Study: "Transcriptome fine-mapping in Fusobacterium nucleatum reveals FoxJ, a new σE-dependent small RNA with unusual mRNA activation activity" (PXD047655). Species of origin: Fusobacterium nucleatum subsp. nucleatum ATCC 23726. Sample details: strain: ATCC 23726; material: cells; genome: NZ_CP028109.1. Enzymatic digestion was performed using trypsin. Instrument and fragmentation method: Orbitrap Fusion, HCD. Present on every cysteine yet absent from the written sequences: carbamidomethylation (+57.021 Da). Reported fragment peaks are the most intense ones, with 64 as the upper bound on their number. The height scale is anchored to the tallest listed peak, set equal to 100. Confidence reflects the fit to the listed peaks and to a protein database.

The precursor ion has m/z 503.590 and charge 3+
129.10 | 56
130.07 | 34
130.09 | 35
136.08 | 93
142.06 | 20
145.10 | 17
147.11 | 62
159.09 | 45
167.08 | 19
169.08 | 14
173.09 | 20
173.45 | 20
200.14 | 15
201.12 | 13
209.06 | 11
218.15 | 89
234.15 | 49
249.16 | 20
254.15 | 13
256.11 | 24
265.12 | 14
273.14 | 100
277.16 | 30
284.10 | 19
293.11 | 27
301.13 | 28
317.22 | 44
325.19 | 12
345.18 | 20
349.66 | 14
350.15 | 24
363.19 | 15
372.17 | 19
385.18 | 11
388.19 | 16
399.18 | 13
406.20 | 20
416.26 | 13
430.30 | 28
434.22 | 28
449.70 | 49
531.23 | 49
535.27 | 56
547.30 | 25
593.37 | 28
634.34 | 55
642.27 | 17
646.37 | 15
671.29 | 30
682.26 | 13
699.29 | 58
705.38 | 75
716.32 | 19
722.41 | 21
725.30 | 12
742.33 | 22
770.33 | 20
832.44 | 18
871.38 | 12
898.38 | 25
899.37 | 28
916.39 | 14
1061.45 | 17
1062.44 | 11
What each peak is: y1 +K at 147.11, y2 +A at 218.15, y3 +V at 317.22, y4 +L at 430.30, y5 +Y at 593.37, y6 +E at 722.41, b6 at 716.32, b8 +AE at 916.39, y1-H2O at 129.10, y1-NH3 at 130.09, y2-H2O at 200.14, y2-NH3 at 201.12, y6-NH3 at 705.38, b3-NH3 at 399.18, b5-NH3 at 642.27, b6-NH3 at 699.29, b6-H2O^2 at 349.66, b6-NH3^2 at 350.15, b7-NH3 at 770.33, b7-H2O^2 at 385.18, b8-H2O at 898.38, b8-NH3 at 899.37, b8-H2O^2 at 449.70, b9-H2O at 1061.45, b9-NH3 at 1062.44, b9-H2O^2 at 531.23, int(YL-CO) at 249.16, int(EY-CO) at 265.12, int(YL) at 277.16, int(EY) at 293.11, int(EYL-H2O) at 388.19, int(EYL) at 406.20, immonium Y at 136.08
Top hit: QMRENGAEYLVAK, 99%
Chemical formula: C64H105N19O21S
Protein: Large ribosomal subunit protein uL10 (rplJ, Q8RHI4)
Protein's organism: Fusobacterium nucleatum
Precursor neutral mass: 1507.748 Da
Another precursor seems to contribute: NWAVTAESK, 2+, precursor 503.25. Ions: y2 at 234.15, b2 at 301.13, y3 at 363.19, b3 at 372.17, y4 at 434.22, y5 at 535.27, y6 at 634.34